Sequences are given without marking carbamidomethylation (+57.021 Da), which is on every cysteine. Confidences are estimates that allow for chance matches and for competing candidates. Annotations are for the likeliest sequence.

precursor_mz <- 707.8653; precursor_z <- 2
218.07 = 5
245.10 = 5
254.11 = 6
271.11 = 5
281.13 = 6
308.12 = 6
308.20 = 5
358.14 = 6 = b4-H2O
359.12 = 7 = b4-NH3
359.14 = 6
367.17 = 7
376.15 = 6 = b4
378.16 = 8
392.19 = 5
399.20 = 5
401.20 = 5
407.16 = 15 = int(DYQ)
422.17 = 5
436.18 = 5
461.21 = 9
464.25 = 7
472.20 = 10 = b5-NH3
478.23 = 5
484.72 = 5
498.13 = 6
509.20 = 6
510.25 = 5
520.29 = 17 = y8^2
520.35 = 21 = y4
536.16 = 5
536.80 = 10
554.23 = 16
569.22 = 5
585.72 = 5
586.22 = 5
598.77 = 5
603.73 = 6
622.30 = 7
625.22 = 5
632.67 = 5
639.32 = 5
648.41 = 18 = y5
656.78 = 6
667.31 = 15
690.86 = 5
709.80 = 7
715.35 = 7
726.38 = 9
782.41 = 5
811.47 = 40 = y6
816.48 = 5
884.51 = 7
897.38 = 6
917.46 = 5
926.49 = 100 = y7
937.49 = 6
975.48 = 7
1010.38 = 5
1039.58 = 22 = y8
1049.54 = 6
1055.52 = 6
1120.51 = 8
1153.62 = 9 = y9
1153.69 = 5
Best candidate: SSSNIDYQFIIK
Conf.: confident
Mods: none | Elemental formula: C64H99N15O21 | Matched intensity: 45% | Bonds covered: 6 of 11 | Measured neutral mass: 1413.716 Da | Order not shown by the fragments: F9-K12

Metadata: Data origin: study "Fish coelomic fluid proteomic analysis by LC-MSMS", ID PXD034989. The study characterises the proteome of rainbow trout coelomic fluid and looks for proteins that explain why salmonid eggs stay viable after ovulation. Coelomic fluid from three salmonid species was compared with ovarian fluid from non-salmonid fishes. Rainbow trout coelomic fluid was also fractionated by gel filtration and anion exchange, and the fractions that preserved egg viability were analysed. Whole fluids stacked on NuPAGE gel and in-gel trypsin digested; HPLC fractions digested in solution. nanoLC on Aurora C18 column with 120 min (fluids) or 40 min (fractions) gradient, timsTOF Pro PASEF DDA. Protein digestion was performed with trypsin. The experiment used timsTOF Pro as its mass spectrometer.